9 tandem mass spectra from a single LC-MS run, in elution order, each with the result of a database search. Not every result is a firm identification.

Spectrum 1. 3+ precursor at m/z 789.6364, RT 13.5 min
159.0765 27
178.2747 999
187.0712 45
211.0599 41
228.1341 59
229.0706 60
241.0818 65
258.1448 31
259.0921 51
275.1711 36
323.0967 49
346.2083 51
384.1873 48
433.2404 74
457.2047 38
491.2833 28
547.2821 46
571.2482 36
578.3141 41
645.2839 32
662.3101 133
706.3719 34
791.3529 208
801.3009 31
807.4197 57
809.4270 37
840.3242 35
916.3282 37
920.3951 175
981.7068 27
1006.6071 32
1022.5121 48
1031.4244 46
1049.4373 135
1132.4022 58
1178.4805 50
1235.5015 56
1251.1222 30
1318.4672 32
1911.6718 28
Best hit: INNDNN(+0.98)DDTDGEEEEDNSAQK
Match probability: 0.85
Alternative assignments: INNDN(+0.98)NDDTDGEEEEDNSAQK (prob. 0.10)
Backbone bonds with an ion: 15 of 20; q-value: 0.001; Observed mass: 2365.887 Da; Order not shown by the fragments: I1-N2, N3-D4, N6-D7, T9-D10, Q20-K21
Peak assignments, assuming the first:
159.0765 27 int SA
178.2747 999 none
187.0712 45 int GE
211.0599 41 none
228.1341 59 b2
229.0706 60 none
241.0818 65 int EE-H2O
258.1448 31 y2-NH3
259.0921 51 int EE
275.1711 36 y2
323.0967 49 none
346.2083 51 y3
384.1873 48 none
433.2404 74 y4
457.2047 38 b4
491.2833 28 none
547.2821 46 y5
571.2482 36 b5
578.3141 41 none
645.2839 32 y6-NH3
662.3101 133 y6
706.3719 34 none
791.3529 208 y7
801.3009 31 b7
807.4197 57 none
809.4270 37 none
840.3242 35 none
916.3282 37 b8
920.3951 175 y8
981.7068 27 none
1006.6071 32 none
1022.5121 48 none
1031.4244 46 y9-H2O
1049.4373 135 y9
1132.4022 58 b10
1178.4805 50 y10
1235.5015 56 y11
1251.1222 30 none
1318.4672 32 b12
1911.6718 28 none

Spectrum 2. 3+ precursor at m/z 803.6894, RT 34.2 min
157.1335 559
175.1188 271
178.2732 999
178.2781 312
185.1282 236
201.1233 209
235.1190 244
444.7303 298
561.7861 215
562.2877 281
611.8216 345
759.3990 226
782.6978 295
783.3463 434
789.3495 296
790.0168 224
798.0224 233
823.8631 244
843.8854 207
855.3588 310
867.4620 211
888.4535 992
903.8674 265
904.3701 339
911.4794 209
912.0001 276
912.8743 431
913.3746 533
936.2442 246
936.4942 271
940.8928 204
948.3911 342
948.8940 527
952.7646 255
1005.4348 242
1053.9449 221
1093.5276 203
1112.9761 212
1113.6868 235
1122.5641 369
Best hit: ALTDLADSM(+15.99)DDVPHPNASAVSSR and an aluminium ion in place of three protons (+23.958 Da), position not fixed by the fragments
Match probability: 0.40
Alternative assignments: other (prob. 0.60)
Observed mass: 2408.046 Da
Peak assignments:
157.1335 559 a2
175.1188 271 y1
178.2732 999 none
178.2781 312 none
185.1282 236 b2
201.1233 209 none
235.1190 244 int PH
444.7303 298 y9²⁺
561.7861 215 y11²⁺
562.2877 281 y11²⁺+i
611.8216 345 none
759.3990 226 none
782.6978 295 none
783.3463 434 none
789.3495 296 none
790.0168 224 none
798.0224 233 p-NH3³⁺
823.8631 244 none
843.8854 207 none
855.3588 310 y16²⁺
867.4620 211 none
888.4535 992 y9
903.8674 265 y17-H2O²⁺
904.3701 339 y17-H2O²⁺+i
911.4794 209 none
912.0001 276 none
912.8743 431 y17²⁺
913.3746 533 y17²⁺+i
936.2442 246 none
936.4942 271 none
940.8928 204 none
948.3911 342 y18²⁺
948.8940 527 y18²⁺+i
952.7646 255 none
1005.4348 242 none
1053.9449 221 none
1093.5276 203 none
1112.9761 212 y21²⁺
1113.6868 235 none
1122.5641 369 y11

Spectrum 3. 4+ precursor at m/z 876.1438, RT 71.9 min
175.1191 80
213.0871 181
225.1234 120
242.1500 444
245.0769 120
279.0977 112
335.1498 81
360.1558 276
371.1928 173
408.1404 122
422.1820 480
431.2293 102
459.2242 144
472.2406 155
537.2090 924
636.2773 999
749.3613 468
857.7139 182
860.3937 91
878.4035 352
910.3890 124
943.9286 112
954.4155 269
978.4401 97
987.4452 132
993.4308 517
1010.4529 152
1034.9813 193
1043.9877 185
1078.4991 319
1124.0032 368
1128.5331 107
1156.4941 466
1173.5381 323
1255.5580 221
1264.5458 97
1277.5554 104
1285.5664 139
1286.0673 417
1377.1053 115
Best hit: LQETPDFVPDGQTPHSISLC(+57.02)VYDELVDSC(+57.02)R + an aluminium ion in place of three protons (+23.958 Da) (site open)
Match probability: 0.90
Alternative assignments: none close
Observed mass: 3500.546 Da
Peak assignments:
175.1191 80 y1
213.0871 181 int PD
225.1234 120 b2-NH3
242.1500 444 b2
245.0769 120 int DE
279.0977 112 int YD
335.1498 81 y2
360.1558 276 int PDF
371.1928 173 b3
408.1404 122 int YDE
422.1820 480 y3
431.2293 102 none
459.2242 144 int PDFV
472.2406 155 b4
537.2090 924 y4
636.2773 999 y5
749.3613 468 y6
857.7139 182 none
860.3937 91 y7-H2O
878.4035 352 y7
910.3890 124 none
943.9286 112 b17²⁺
954.4155 269 none
978.4401 97 none
987.4452 132 b18²⁺
993.4308 517 y8
1010.4529 152 none
1034.9813 193 b19-H2O²⁺
1043.9877 185 b19²⁺
1078.4991 319 none
1124.0032 368 b20²⁺
1128.5331 107 none
1156.4941 466 y9
1173.5381 323 b21²⁺
1255.5580 221 y10
1264.5458 97 none
1277.5554 104 y22-H2O²⁺
1285.5664 139 none
1286.0673 417 none
1377.1053 115 b24²⁺

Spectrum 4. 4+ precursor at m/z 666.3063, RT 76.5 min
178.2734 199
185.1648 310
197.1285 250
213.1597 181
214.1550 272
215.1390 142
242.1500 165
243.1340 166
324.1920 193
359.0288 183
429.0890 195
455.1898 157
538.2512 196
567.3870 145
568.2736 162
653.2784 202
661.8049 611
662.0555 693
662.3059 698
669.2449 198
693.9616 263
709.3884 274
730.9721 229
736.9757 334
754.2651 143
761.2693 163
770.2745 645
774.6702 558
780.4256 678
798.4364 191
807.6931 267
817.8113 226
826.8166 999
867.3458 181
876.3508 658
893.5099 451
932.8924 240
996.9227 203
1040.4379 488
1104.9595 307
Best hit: QLVLESGALVLSDGGVC(+57.02)C(+57.02)IDEFDK with a calcium ion in place of two protons (+37.947 Da) (unlocalised)
Match probability: 0.40
Alternative assignments: other (prob. 0.60)
Observed mass: 2661.196 Da
Peak assignments:
178.2734 199 none
185.1648 310 int LV-CO
197.1285 250 none
213.1597 181 int LV
214.1550 272 a2
215.1390 142 int LE-CO
242.1500 165 b2
243.1340 166 int LE
324.1920 193 b3-NH3
359.0288 183 none
429.0890 195 none
455.1898 157 y7-NH3²⁺
538.2512 196 y4
567.3870 145 none
568.2736 162 none
653.2784 202 y5
661.8049 611 p-H2O⁴⁺
662.0555 693 p-NH3⁴⁺
662.3059 698 p-NH3⁴⁺+i
669.2449 198 none
693.9616 263 none
709.3884 274 b7-H2O
730.9721 229 none
736.9757 334 none
754.2651 143 none
761.2693 163 y13-H2O²⁺
770.2745 645 y13²⁺
774.6702 558 none
780.4256 678 b8-H2O
798.4364 191 b8
807.6931 267 none
817.8113 226 y14-H2O²⁺
826.8166 999 y14²⁺
867.3458 181 y15-H2O²⁺
876.3508 658 y15²⁺
893.5099 451 b9-H2O
932.8924 240 y16²⁺
996.9227 203 y18²⁺
1040.4379 488 y19²⁺
1104.9595 307 y20²⁺

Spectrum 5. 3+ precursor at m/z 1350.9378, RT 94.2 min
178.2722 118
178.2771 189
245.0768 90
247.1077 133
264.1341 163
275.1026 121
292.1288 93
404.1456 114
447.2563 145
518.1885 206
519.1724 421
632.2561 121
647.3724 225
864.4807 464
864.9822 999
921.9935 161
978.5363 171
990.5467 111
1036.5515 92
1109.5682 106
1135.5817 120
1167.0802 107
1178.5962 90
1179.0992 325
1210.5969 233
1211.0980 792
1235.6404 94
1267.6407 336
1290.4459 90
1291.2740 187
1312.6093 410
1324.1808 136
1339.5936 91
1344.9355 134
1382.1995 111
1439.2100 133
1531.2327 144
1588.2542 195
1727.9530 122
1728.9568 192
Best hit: QYEDLENS(+79.97)DDDLLSDM(+15.99)DIDPLREELTLESLSNVK as its M+1 isotope
Match probability: 0.85
Alternative assignments: other (prob. 0.15)
Backbone bonds with an ion: 10 of 33; Observed mass: 4049.792 Da (M+1 peak); Order not shown by the fragments: Q1-Y2, E3-L13, M16-D17, P20-L25, T26-E28, S29-L30, S31-K34
Peak assignments:
178.2722 118 none
178.2771 189 none
245.0768 90 none
247.1077 133 none
264.1341 163 a2
275.1026 121 b2-NH3
292.1288 93 b2
404.1456 114 b3-NH3
447.2563 145 y4
518.1885 206 b4-H2O
519.1724 421 b4-NH3
632.2561 121 b5-NH3
647.3724 225 y6
864.4807 464 y15²⁺
864.9822 999 y15²⁺+i
921.9935 161 y16²⁺
978.5363 171 y17²⁺
990.5467 111 y9
1036.5515 92 none
1109.5682 106 y19²⁺
1135.5817 120 none
1167.0802 107 y20²⁺
1178.5962 90 y21-CH4SO²⁺
1179.0992 325 y21-CH4SO²⁺+i
1210.5969 233 y21²⁺
1211.0980 792 y21²⁺+i
1235.6404 94 none
1267.6407 336 none
1290.4459 90 none
1291.2740 187 none
1312.6093 410 none
1324.1808 136 none
1339.5936 91 none
1344.9355 134 p-NH3³⁺
1382.1995 111 none
1439.2100 133 none
1531.2327 144 none
1588.2542 195 none
1727.9530 122 y15
1728.9568 192 y15+i

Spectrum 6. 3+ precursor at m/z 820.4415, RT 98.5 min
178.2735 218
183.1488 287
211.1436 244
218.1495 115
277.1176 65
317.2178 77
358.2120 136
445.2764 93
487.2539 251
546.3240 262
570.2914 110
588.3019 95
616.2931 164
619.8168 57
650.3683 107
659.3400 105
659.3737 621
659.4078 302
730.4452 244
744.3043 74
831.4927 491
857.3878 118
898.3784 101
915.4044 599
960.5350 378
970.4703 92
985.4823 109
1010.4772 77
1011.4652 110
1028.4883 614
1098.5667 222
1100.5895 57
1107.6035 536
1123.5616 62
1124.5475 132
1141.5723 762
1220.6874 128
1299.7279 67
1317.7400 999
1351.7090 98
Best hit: K(+42.01)LSDEPSDIIPLFETAITQVAK as its M+2 isotope
Match probability: 0.90
Alternative assignments: (+42.01)-KLSDEPSDIIPLFETAITQVAK as its M+2 isotope (prob. 0.05)
Backbone bonds with an ion: 11 of 21; Observed mass: 2458.303 Da (M+2 peak); Order not shown by the fragments: K1-I10, A21-K22
Peak assignments, assuming the first:
178.2735 218 none
183.1488 287 int IP-CO
211.1436 244 int IP
218.1495 115 y2
277.1176 65 int FE
317.2178 77 y3
358.2120 136 int PLF
445.2764 93 y4
487.2539 251 int PLFE
546.3240 262 y5
570.2914 110 none
588.3019 95 int PLFET
616.2931 164 none
619.8168 57 none
650.3683 107 y12-H2O²⁺
659.3400 105 int PLFETA
659.3737 621 y12²⁺
659.4078 302 y6
730.4452 244 y7
744.3043 74 none
831.4927 491 y8
857.3878 118 none
898.3784 101 none
915.4044 599 none
960.5350 378 y9
970.4703 92 none
985.4823 109 none
1010.4772 77 none
1011.4652 110 none
1028.4883 614 none
1098.5667 222 none
1100.5895 57 none
1107.6035 536 y10
1123.5616 62 none
1124.5475 132 none
1141.5723 762 none
1220.6874 128 y11
1299.7279 67 y12-H2O
1317.7400 999 y12
1351.7090 98 none

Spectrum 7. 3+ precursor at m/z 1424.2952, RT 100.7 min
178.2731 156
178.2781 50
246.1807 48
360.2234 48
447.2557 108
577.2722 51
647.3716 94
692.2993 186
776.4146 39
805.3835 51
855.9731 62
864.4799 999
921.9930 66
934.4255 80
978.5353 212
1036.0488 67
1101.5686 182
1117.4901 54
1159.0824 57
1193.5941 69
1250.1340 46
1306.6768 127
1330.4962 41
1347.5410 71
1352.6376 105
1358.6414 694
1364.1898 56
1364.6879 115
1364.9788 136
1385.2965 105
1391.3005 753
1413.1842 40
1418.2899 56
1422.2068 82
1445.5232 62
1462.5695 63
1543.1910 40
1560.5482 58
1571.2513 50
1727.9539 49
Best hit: RQYEDLENS(+79.97)DDDLLS(+79.97)DMDIDPLREELTLESLSNVK as its M+1 isotope
Match probability: 0.99
Alternative assignments: none close
Backbone bonds with an ion: 18 of 34; Observed mass: 4269.864 Da (M+1 peak); Order not shown by the fragments: R1-E4, N8-D10, L13-S15, P21-L28, S30-L31, V34-K35
Peak assignments:
178.2731 156 none
178.2781 50 none
246.1807 48 y2
360.2234 48 y3
447.2557 108 y4
577.2722 51 b4
647.3716 94 y6
692.2993 186 b5
776.4146 39 y7
805.3835 51 b6
855.9731 62 y15-NH3²⁺
864.4799 999 y15²⁺
921.9930 66 y16²⁺
934.4255 80 b7
978.5353 212 y17²⁺
1036.0488 67 y18²⁺
1101.5686 182 y19²⁺
1117.4901 54 b9-H3PO4
1159.0824 57 y20²⁺
1193.5941 69 y21-H3PO4²⁺
1250.1340 46 y22-H3PO4²⁺
1306.6768 127 y23-H3PO4²⁺
1330.4962 41 b10
1347.5410 71 b11-H3PO4
1352.6376 105 none
1358.6414 694 none
1364.1898 56 y24-H3PO4²⁺
1364.6879 115 y24-H3PO4²⁺+i
1364.9788 136 none
1385.2965 105 none
1391.3005 753 p-H3PO4³⁺
1413.1842 40 y24²⁺
1418.2899 56 p-NH3³⁺
1422.2068 82 none
1445.5232 62 b11
1462.5695 63 b12-H3PO4
1543.1910 40 none
1560.5482 58 b12
1571.2513 50 none
1727.9539 49 y15

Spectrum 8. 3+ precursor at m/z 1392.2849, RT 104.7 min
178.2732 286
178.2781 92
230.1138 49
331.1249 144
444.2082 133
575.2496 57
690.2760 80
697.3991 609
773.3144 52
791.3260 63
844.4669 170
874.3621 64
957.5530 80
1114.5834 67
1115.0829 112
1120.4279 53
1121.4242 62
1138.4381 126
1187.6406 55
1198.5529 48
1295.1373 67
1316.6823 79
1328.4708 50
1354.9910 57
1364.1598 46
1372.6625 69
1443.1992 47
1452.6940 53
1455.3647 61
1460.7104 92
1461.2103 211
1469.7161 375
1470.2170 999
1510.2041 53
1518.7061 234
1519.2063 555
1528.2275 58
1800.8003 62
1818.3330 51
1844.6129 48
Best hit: SENLMDTTMDPPSS(+79.97)MNDALREVVEDETELFPPNLTR as its M+1 isotope
Match probability: 0.45
Alternative assignments: SENLMDTTMDPPS(+79.97)SMNDALREVVEDETELFPPNLTR as its M+1 isotope (prob. 0.45)
Observed mass: 4173.833 Da (M+1 peak)
Peak assignments, assuming the first:
178.2732 286 none
178.2781 92 none
230.1138 49 none
331.1249 144 b3
444.2082 133 b4
575.2496 57 b5
690.2760 80 b6
697.3991 609 y6
773.3144 52 b7-H2O
791.3260 63 b7
844.4669 170 y7
874.3621 64 b8-H2O
957.5530 80 y8
1114.5834 67 y19²⁺
1115.0829 112 y19²⁺+i
1120.4279 53 b10-H2O
1121.4242 62 b10-H2O+i
1138.4381 126 b10
1187.6406 55 y10
1198.5529 48 none
1295.1373 67 none
1316.6823 79 y11
1328.4708 50 none
1354.9910 57 none
1364.1598 46 none
1372.6625 69 y24-H3PO4²⁺
1443.1992 47 none
1452.6940 53 none
1455.3647 61 none
1460.7104 92 none
1461.2103 211 none
1469.7161 375 y26-H3PO4²⁺
1470.2170 999 y26-H3PO4²⁺+i
1510.2041 53 y26-NH3²⁺
1518.7061 234 y26²⁺
1519.2063 555 y26²⁺+i
1528.2275 58 none
1800.8003 62 none
1818.3330 51 none
1844.6129 48 none

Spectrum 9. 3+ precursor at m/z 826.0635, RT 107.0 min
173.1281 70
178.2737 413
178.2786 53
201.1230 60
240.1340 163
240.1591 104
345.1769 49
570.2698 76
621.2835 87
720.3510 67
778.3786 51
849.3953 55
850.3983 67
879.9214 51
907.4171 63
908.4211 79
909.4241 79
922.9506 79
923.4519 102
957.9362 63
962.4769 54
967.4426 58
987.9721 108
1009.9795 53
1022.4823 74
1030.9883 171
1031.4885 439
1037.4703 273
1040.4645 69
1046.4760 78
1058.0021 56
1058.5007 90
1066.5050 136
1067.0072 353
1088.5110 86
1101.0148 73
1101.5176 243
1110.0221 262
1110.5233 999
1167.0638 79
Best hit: GSISASEFVEALTALLEVGNSTDK + a calcium ion in place of two protons (+37.947 Da) (site open)
Match probability: 0.40
Alternative assignments: other (prob. 0.60)
Observed mass: 2475.169 Da
Peak assignments:
173.1281 70 none
178.2737 413 none
178.2786 53 none
201.1230 60 none
240.1340 163 b3-H2O
240.1591 104 none
345.1769 49 b4
570.2698 76 none
621.2835 87 y6
720.3510 67 y7
778.3786 51 none
849.3953 55 y8
850.3983 67 none
879.9214 51 none
907.4171 63 none
908.4211 79 none
909.4241 79 none
922.9506 79 y17²⁺
923.4519 102 y17²⁺+i
957.9362 63 none
962.4769 54 y9
967.4426 58 none
987.9721 108 none
1009.9795 53 none
1022.4823 74 y19-NH3²⁺
1030.9883 171 y19²⁺
1031.4885 439 none
1037.4703 273 none
1040.4645 69 none
1046.4760 78 none
1058.0021 56 y20-NH3²⁺
1058.5007 90 y20-NH3²⁺+i
1066.5050 136 y20²⁺
1067.0072 353 none
1088.5110 86 none
1101.0148 73 y21-H2O²⁺
1101.5176 243 y21-NH3²⁺
1110.0221 262 y21²⁺
1110.5233 999 none
1167.0638 79 none

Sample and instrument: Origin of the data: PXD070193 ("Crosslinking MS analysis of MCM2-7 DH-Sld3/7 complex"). The sample is from Saccharomyces cerevisiae. Digestion protease: trypsin. Which instrument? Orbitrap Fusion Lumos.